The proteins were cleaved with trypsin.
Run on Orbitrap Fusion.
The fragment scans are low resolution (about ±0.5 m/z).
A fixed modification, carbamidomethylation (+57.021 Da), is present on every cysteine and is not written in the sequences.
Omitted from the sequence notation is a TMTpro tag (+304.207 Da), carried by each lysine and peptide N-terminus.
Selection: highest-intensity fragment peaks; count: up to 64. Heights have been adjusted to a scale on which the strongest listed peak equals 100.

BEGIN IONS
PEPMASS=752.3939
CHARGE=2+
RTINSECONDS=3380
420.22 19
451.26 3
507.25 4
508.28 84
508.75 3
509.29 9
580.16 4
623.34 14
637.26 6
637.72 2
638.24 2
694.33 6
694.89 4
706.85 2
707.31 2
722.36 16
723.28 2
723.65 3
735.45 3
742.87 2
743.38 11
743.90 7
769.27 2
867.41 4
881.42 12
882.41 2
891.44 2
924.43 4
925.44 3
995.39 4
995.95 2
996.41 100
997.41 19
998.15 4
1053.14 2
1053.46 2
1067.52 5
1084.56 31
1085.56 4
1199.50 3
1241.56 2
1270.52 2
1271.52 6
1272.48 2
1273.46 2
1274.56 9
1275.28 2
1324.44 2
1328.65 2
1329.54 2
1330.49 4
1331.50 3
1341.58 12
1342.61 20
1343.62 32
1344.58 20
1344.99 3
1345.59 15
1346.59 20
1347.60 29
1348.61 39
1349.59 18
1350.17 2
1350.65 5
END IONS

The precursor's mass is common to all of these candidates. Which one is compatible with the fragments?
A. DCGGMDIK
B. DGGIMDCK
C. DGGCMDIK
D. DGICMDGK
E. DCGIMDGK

Option E, DCGIMDGK.

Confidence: 0.99
Assigned peaks: 420.22 = b1; 451.26 = y1; 508.28 = y2; 580.16 = b2; 623.34 = y3; 637.26 = b3; 722.36 = a4; 743.38 = p-H2O(2+); 867.41 = y5; 881.42 = b5; 882.41 = b5 M+1; 924.43 = y6; 925.44 = y6 M+1; 996.41 = b6; 997.41 = b6 M+1; 1053.46 = b7; 1067.52 = y7-NH3; 1084.56 = y7; 1085.56 = y7 M+1